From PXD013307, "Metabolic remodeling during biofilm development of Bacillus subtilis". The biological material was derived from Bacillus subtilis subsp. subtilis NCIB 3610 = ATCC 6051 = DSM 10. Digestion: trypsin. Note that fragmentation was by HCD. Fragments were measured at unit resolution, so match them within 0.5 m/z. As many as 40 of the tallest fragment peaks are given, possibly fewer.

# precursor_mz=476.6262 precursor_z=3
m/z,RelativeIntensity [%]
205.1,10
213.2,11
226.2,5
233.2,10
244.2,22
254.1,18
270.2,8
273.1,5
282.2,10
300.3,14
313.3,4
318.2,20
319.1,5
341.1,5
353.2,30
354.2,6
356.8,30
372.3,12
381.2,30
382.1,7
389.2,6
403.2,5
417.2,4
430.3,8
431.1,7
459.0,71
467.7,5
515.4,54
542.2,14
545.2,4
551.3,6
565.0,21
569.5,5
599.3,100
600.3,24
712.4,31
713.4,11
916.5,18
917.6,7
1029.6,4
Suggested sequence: EGIVLGFIGGIKPK
Chance of being right: 99%
Not ruled out: -
Mods: none
Formula: C68H114N16O17
Calculated mass: 1426.8548 Da
Bonds covered: 9 of 13
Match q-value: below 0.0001
Measured neutral mass: 1426.857 Da
Residues the ladder does not order: E1-I3, G10-I11, P13-K14
Assigned peaks: y2-18 at 226.2, y2 at 244.2, b3-18 at 282.2, y6^2+ or b3 at 300.3, y7^2+ at 356.8, y3 at 372.3, b4-18 at 381.2, b4-18 13C at 382.1, y8^2+ at 430.3, y9^2+ at 459.0, y10^2+ at 515.4, y5 at 542.2, b6-18 at 551.3, y11^2+ at 565.0, b6 at 569.5, y6 at 599.3, y6 13C at 600.3, y7 at 712.4, y7 13C at 713.4, y9 at 916.5, y9 13C at 917.6, y10 at 1029.6